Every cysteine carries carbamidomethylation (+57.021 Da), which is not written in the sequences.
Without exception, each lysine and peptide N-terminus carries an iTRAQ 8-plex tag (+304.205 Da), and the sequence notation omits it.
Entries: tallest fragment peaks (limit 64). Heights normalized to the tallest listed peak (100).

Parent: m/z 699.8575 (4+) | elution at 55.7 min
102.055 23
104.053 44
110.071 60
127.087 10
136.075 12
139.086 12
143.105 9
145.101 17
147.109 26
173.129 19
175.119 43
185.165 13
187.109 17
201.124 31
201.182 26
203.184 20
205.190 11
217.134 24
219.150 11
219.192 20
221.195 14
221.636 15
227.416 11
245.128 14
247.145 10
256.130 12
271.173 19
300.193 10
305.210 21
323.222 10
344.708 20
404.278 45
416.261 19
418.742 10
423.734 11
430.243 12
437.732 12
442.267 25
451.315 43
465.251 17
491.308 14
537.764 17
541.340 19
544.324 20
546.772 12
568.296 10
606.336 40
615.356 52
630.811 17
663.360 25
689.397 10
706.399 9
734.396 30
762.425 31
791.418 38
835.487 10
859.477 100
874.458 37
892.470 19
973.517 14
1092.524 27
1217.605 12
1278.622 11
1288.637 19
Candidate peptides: {"VSN[Deamidated]GAGTMSVSLVADENPFAQGALR": 0.98}
Modified residues: deamidation on N3
Formula: C112[13C]7H194N33[15N]O41S
Monoisotopic mass: 2795.4067 Da
Precursor mass error: -2.1 ppm
Share of listed intensity explained: 60%
Matched peaks: E immonium (102.055), M immonium (104.053), int(SL-CO) (173.129), y1 (175.119), int(SV) (187.109), int(SL) (201.124), int(PF-CO) (217.134), int(PF) (245.128), y2-NH3 (271.173), int(VSL) (300.193), cleaved tag (305.210), b1 (404.278), y4 (416.261), y8^2 (430.243), b2 (491.308), y5 (544.324), b3 (606.336), y6 (615.356), b4 (663.360), a5 (706.399), b5 (734.396), y7 (762.425), b6 (791.418), y8 (859.477), b7-H2O (874.458), b7 (892.470), y9 (973.517), b9-H2O (1092.524), y11 (1217.605), b11-H2O (1278.622), y12 (1288.637)

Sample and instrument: The analysed material came from Capra hircus. Experimental condition: strain: Anhui white goat; material: ovary; itraq mix: prepubertal and pubertal ovaries. The protease here was trypsin. Tandem mass spectra were obtained on Q Exactive HF.